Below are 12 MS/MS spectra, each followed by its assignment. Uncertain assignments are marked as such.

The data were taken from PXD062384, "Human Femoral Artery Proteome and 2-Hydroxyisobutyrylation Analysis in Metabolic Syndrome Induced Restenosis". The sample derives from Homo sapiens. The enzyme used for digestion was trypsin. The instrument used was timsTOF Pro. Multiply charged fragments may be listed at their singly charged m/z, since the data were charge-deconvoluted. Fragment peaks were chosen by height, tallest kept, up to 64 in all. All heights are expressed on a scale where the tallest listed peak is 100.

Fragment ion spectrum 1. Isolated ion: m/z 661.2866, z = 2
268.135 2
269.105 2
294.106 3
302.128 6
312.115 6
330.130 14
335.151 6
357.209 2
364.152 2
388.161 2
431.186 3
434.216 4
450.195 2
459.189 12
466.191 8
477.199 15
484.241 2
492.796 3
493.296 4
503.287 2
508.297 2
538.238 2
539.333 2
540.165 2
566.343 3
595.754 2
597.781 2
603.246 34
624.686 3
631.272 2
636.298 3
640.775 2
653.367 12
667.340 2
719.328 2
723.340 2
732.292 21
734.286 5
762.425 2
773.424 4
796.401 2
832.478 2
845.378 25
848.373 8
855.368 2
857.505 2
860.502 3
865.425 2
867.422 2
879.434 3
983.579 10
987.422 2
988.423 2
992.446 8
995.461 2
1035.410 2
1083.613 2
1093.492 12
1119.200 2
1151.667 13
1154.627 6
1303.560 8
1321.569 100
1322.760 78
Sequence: unknown

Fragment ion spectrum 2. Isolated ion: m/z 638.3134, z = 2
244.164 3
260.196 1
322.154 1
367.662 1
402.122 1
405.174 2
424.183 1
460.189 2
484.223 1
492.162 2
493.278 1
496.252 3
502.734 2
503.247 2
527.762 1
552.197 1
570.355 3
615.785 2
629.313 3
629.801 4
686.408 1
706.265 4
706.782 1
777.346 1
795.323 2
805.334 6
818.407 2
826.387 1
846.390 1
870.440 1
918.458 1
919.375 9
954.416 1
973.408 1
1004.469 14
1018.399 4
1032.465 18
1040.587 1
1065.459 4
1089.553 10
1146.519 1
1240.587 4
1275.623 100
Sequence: GEGPEVDVNLPK, carrying a sodium ion in place of a proton (+21.982 Da) at an undetermined site (prob. 90%)
Matched peaks: 244.16 = y2 +PK | 570.36 = y5 +VNL | 1089.55 = y10 | 492.16 = b5 | 706.27 = b7 +VD | 805.33 = b8 +V | 919.38 = b9 +N | 1032.47 = b10 +L | 918.46 = y8-NH3 | 1004.47 = a10 | 629.31 = precursor-H2O++ | 629.80 = precursor-NH3++ | 1275.62 = precursor | 405.17 = int GPE(+21.98)V

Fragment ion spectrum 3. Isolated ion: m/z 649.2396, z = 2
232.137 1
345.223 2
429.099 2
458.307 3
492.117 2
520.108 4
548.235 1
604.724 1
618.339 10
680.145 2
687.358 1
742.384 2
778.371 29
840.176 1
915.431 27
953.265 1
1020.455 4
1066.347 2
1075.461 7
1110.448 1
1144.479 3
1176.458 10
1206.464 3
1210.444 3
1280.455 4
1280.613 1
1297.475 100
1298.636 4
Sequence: C(+119.00)C(+57.02)HC(+57.02)C(+57.02)LLGR (prob. 90%)
Matched peaks: 232.14 = y2 +GR | 345.22 = y3 +L | 458.31 = y4 +L | 618.34 = y5 +C(+57.02) | 778.37 = y6 +C(+57.02) | 915.43 = y7 +H | 1075.46 = y8 +C(+57.02) | 520.11 = b3 +C(+119.00)C(+57.02)H | 680.15 = b4 +C(+57.02) | 840.18 = b5 +C(+57.02) | 953.27 = b6 +L | 1066.35 = b7 +L | 492.12 = a3 | 1297.48 = precursor

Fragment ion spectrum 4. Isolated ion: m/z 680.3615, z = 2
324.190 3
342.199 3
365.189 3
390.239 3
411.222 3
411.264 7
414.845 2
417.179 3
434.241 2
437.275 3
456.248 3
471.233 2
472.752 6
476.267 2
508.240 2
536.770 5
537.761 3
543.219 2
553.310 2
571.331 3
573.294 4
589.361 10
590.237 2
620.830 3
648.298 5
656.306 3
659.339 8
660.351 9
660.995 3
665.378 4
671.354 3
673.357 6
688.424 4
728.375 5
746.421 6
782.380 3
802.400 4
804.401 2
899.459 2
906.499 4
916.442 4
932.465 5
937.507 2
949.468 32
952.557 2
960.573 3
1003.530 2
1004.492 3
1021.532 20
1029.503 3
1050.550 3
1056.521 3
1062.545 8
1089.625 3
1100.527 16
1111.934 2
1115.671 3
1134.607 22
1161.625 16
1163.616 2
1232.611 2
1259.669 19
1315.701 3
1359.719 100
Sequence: TPVLFDIYEIK, carrying a sodium ion in place of a proton (+21.982 Da) at an undetermined site (prob. 90%)
Matched peaks: 665.38 = y5 | 802.40 = y6 +D(+21.98) | 949.47 = y7 +F | 1062.55 = y8 +L | 1161.63 = y9 +V | 411.26 = b4 | 1100.53 = b9 | 324.19 = y5-H2O++ | 620.83 = y10-H2O++ | 671.35 = precursor-H2O++ | 1359.72 = precursor

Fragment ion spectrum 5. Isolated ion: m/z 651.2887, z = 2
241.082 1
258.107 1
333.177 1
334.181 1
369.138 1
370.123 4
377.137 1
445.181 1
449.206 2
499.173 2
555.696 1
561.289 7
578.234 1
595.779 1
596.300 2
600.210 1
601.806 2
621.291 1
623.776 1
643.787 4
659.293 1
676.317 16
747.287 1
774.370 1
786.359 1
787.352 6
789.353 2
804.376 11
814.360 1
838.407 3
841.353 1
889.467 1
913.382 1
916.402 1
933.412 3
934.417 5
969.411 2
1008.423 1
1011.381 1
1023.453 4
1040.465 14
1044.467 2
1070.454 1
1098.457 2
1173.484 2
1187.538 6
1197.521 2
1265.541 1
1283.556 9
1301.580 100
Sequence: no peptide assigned

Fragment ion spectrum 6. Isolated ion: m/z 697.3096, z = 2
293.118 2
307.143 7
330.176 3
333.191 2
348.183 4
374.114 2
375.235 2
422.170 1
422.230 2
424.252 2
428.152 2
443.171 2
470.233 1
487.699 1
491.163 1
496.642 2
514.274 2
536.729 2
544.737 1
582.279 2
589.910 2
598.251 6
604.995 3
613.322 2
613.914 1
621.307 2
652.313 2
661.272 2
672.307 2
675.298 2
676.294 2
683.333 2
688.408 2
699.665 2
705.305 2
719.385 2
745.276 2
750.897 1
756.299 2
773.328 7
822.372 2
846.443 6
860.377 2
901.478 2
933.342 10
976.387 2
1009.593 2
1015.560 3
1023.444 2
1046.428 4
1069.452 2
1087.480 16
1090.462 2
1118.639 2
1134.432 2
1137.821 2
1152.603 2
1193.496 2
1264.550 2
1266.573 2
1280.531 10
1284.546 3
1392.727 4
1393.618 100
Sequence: LSFIC(+57.02)TEVDC(+57.02)K with a sodium ion in place of a proton (+21.982 Da) (unlocalised) (prob. 90%)
Matched peaks: 307.14 = y2 +C(+57.02)K | 422.17 = y3 +D | 933.34 = y7 | 1046.43 = y8 +I | 1193.50 = y9 +F | 1280.53 = y10 +S | 621.31 = b5 | 1087.48 = b9 | 1069.45 = b9-H2O | 1393.62 = precursor

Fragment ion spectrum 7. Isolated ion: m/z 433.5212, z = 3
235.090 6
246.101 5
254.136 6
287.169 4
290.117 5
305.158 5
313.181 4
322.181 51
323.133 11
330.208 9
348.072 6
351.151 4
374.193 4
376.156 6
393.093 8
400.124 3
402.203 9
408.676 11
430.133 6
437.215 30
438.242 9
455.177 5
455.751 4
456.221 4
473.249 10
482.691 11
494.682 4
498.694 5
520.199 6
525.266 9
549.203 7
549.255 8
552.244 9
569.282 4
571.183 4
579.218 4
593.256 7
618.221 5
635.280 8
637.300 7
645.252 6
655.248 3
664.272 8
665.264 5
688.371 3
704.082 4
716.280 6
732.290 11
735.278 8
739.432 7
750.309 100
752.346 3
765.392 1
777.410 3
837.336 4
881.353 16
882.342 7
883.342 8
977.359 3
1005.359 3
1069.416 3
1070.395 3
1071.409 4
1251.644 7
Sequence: KTGMMDT(-18.01)DDFR (prob. 85%) or another sequence or form (prob. 15%)
Matched peaks: 322.18 = y2 +FR | 437.22 = y3 +D | 552.24 = y4 +D | 635.28 = y5 +T(-18.01) | 750.31 = y6 +D | 881.35 = y7 +M | 1069.42 = y9 +GM | 287.17 = b3 +KTG | 549.26 = b5 +MM | 664.27 = b6 +D | 977.36 = b9 +T(-18.01)DD | 305.16 = y2-NH3 | 732.29 = y6-H2O | 290.12 = int TGM

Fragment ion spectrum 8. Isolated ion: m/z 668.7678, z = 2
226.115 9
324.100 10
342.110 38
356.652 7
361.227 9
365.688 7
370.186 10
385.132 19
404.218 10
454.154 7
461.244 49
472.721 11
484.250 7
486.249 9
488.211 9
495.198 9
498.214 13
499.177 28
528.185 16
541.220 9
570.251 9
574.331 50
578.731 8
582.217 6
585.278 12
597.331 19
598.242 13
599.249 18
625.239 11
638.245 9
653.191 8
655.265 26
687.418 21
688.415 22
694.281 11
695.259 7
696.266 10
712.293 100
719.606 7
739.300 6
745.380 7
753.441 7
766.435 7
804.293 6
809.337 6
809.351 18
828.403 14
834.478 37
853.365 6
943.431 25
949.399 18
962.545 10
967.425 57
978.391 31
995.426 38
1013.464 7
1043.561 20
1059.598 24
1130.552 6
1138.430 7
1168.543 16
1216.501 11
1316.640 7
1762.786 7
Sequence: NPDGDVGGPWC(+57.02)Y (prob. 99%)
Matched peaks: 342.11 = y2 +C(+57.02)Y | 528.19 = y3 +W | 625.24 = y4 +P | 499.18 = b5 | 598.24 = b6 +V | 655.27 = b7 +G | 712.29 = b8 +G | 809.34 = b9 +P | 995.43 = b10 +W | 324.10 = y2-H2O | 638.25 = b7-NH3 | 694.28 = b8-H2O | 695.26 = b8-NH3 | 978.39 = b10-NH3 | 1138.43 = b11-NH3 | 570.25 = a6 | 967.43 = a10 | 385.13 = int PDGD | 541.22 = int PDGDVG

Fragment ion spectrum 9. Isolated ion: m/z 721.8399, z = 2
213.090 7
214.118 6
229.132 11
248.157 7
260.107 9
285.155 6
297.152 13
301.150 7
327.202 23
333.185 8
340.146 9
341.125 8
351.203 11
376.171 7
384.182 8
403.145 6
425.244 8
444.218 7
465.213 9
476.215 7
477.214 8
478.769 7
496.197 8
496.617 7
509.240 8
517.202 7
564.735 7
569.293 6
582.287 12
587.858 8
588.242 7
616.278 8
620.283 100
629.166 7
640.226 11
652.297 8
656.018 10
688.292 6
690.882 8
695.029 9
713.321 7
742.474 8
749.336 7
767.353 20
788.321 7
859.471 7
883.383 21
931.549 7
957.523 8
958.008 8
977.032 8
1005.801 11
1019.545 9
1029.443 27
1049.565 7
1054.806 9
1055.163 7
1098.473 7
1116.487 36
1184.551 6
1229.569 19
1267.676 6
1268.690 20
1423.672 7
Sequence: VNLSFDFPFYGH (prob. 85%) or another sequence or form (prob. 15%)
Matched peaks: 620.28 = y5 | 767.35 = y6 +F | 384.18 = y6++ | 1029.44 = y8 +FD | 1116.49 = y9 +S | 1229.57 = y10 +L | 214.12 = b2 +VN | 327.20 = b3 +L | 1098.47 = y9-H2O | 713.32 = precursor-NH3++ | 465.21 = int PFYG

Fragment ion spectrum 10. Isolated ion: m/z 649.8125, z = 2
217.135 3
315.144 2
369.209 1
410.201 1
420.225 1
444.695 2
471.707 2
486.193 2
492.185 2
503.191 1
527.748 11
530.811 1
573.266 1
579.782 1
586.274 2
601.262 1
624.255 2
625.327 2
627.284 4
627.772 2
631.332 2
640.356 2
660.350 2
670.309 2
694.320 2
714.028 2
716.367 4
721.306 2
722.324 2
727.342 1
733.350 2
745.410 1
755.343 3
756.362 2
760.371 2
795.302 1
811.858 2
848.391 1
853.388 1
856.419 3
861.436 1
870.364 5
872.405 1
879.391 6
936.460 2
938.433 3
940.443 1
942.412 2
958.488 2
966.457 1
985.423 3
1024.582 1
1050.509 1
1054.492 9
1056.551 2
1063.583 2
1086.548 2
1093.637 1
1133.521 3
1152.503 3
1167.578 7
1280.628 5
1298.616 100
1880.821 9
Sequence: MLLADQGQSWK with a sodium ion in place of a proton (+21.982 Da) (unlocalised) (prob. 90%)
Matched peaks: 420.23 = y3 +SWK | 733.35 = y6 +QGQ | 870.36 = y7 +D(+21.98) | 1054.49 = y9 +LA | 527.75 = y9++ | 1167.58 = y10 +L | 694.32 = b6 | 879.39 = b8 +GQ | 1152.50 = b10 +SW | 217.14 = a2 | 1298.62 = precursor

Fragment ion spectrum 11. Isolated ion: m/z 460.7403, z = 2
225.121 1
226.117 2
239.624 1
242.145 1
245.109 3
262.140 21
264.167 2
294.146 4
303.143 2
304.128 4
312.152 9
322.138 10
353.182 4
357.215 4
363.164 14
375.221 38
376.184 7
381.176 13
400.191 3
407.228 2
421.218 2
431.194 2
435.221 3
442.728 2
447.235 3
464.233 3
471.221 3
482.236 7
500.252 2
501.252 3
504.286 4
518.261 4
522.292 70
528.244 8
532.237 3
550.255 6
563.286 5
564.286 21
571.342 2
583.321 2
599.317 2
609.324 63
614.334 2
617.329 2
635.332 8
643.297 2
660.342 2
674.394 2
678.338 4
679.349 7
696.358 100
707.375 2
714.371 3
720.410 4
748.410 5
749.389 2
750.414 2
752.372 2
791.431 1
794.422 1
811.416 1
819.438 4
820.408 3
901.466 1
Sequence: E(-18.01)LSSFIDK (prob. 80%) or another sequence or form (prob. 20%)
Matched peaks: 262.14 = y2 +DK | 375.22 = y3 +I | 522.29 = y4 +F | 609.32 = y5 +S | 696.36 = y6 +S | 225.12 = b2 +E(-18.01)L | 312.15 = b3 +S | 245.11 = y2-NH3 | 357.22 = y3-H2O | 504.29 = y4-H2O | 678.34 = y6-H2O | 791.43 = y7-H2O | 294.15 = b3-H2O | 381.18 = b4-H2O | 528.24 = b5-H2O | 304.13 = int SSF-H2O | 322.14 = int SSF | 376.18 = int FID | 435.22 = int LSSF

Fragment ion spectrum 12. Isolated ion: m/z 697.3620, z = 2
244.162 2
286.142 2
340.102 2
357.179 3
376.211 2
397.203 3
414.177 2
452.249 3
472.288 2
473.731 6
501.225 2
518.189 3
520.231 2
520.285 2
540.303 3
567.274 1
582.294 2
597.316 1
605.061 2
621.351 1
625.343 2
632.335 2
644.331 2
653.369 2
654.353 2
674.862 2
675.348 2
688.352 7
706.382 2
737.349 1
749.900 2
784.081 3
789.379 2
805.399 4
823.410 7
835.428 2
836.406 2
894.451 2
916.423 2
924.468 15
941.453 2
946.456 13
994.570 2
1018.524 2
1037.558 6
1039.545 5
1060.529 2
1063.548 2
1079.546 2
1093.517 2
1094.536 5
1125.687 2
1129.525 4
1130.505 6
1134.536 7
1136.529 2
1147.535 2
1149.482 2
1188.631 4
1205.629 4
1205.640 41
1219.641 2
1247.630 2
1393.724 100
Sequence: STPAITLESPDIK with a sodium ion in place of a proton (+21.982 Da); the site is not settled (prob. 90%)
Matched peaks: 397.20 = y3 +D(+21.98)IK | 823.41 = y7 | 924.47 = y8 +T | 1037.56 = y9 +I | 1205.64 = y11 +PA | 286.14 = b3 +STP | 357.18 = b4 +A | 1134.54 = b11 | 1247.63 = b12 +I | 805.40 = y7-H2O | 1188.63 = y11-NH3 | 452.25 = b5-H2O | 688.35 = precursor-H2O++ | 1393.72 = precursor